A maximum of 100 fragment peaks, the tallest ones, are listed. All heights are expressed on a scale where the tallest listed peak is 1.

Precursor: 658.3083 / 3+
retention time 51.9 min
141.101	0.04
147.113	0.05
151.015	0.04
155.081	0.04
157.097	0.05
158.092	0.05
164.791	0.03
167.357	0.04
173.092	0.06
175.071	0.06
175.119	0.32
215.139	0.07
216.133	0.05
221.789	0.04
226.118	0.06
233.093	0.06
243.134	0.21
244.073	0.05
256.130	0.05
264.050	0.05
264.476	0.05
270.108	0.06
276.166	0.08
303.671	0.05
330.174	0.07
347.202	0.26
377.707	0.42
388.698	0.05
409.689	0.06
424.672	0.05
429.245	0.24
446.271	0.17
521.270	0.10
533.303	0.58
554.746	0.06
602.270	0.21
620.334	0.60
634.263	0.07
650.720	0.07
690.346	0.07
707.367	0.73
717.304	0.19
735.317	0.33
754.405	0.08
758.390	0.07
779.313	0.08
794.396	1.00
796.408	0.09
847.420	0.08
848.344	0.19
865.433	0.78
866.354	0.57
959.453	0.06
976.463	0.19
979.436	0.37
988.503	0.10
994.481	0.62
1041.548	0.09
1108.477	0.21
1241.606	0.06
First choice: SKSDSETMIEASSSSVATR (0.99)
Molecular formula: C77H133N23O35S
Precursor mass error: -1.2 ppm
Intensity explained: 80%
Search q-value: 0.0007
Protein's organism: Rattus norvegicus
Measured neutral mass: 1971.903 Da
Peaks accounted for:
- int. AT-H2O, 155.081
- y1-NH3, 158.092
- int. AT, 173.092
- int. SS, 175.071
- y1, 175.119
- int. IE-CO, 215.139
- b2, 216.133
- int. TM, 233.093
- int. IE, 243.134
- y2, 276.166
- y3-NH3, 330.174
- y3, 347.202
- y8-H2O++, 388.698
- b8-H2O++, 424.672
- y4-NH3, 429.245
- y4, 446.271
- y5, 533.303
- b10++, 554.746
- y6, 620.334
- b6, 634.263
- y7-NH3, 690.346
- y7, 707.367
- b7-H2O, 717.304
- b7, 735.317
- y8, 794.396
- y9-H2O, 847.420
- b8-H2O, 848.344
- y9, 865.433
- b8, 866.354
- y10-H2O, 976.463
- b9, 979.436
- y10, 994.481
- b10, 1108.477

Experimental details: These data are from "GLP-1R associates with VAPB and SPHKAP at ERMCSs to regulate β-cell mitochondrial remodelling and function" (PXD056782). Sample from Rattus norvegicus. The digesting enzyme was trypsin. Tandem mass spectra were obtained on Q Exactive by means of HCD fragmentation.